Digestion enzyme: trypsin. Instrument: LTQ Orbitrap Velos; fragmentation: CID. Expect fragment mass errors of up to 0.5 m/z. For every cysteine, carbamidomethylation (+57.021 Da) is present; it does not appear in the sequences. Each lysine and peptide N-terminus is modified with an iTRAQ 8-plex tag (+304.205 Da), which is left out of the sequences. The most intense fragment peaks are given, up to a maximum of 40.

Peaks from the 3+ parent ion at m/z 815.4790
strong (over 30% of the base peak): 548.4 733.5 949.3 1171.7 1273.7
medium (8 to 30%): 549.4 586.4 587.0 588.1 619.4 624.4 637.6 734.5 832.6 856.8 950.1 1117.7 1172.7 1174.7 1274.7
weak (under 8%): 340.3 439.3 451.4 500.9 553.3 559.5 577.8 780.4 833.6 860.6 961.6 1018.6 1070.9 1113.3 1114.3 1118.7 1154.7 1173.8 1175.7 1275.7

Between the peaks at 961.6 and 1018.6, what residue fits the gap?
The residue mass of glycine (G) is 57.0, which matches the gap of 57.0.

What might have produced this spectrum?
AIEEITGVGVPELVNAPK (confident)

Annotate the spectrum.
y_1 (451.4) | y_2 (548.4) | y_2 13C (549.4) | y_8^2 (586.4) | b_9^2 (588.1) | y_3 (619.4) | b_10^2 (637.6) | y_4 (733.5) | y_4 13C (734.5) | y_5 (832.6) | y_5 13C (833.6) | b_14^2 (856.8) | b_5 (860.6) | b_16^2 (949.3) | b_6 (961.6) | b_7 (1018.6) | b_8 (1117.7) | b_8 13C (1118.7) | y_8-NH3 (1154.7) | y_8 (1171.7) | y_8 13C (1172.7) | b_9 (1174.7) | b_9 13C (1175.7) | b_10 (1273.7) | b_10 13C (1274.7)

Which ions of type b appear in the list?
b5, b6, b7, b8, b9, b10, b14 and b16.

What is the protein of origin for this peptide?
Fanconi anemia group D2 protein homolog (Fancd2, Q6IV68, Rattus norvegicus), residues 1199 to 1216.

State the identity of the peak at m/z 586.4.
At m/z 586.4: y_8^2, corresponding to the last 8 residues (PELVNAPK), charge 2+.